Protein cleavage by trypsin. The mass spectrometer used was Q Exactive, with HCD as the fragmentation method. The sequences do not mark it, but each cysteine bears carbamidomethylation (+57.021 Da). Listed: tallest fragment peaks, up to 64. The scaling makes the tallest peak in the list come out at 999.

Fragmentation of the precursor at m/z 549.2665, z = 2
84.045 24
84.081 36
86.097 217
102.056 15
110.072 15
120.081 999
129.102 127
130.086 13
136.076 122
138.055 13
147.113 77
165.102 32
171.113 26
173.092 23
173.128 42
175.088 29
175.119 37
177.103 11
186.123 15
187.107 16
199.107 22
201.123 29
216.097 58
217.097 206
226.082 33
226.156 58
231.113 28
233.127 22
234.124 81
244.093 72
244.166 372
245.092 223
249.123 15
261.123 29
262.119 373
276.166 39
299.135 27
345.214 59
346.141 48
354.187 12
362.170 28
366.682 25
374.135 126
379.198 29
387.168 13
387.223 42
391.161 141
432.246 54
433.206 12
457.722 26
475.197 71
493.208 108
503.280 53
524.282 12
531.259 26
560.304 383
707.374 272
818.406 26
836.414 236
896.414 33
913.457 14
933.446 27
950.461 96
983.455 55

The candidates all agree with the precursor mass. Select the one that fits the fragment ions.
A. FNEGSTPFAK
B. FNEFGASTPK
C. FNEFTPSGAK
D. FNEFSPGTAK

Which one? B, FNEFGASTPK. Tally of matched b and y ions: 7 for A, 12 for B, 8 for C and 8 for D.

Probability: 0.99
Explained peaks: 84.045 is immonium E-H2O, 84.081 is immonium K-NH3, 102.056 is immonium E, 120.081 is immonium F, 129.102 is y1-H2O, 130.086 is y1-NH3, 147.113 is y1, 171.113 is internal TP-CO, 199.107 is internal TP, 216.097 is internal GAS, 226.082 is internal NE-H2O, 226.156 is y2-H2O, 234.124 is a2, 244.093 is internal NE, 244.166 is y2, 245.092 is b2-NH3, 262.119 is b2, 345.214 is y3, 354.187 is y7^2, 374.135 is b3-NH3, 391.161 is b3, 432.246 is y4, 503.280 is y5, 560.304 is y6, 707.374 is y7, 818.406 is y8-H2O, 836.414 is y8, 950.461 is y9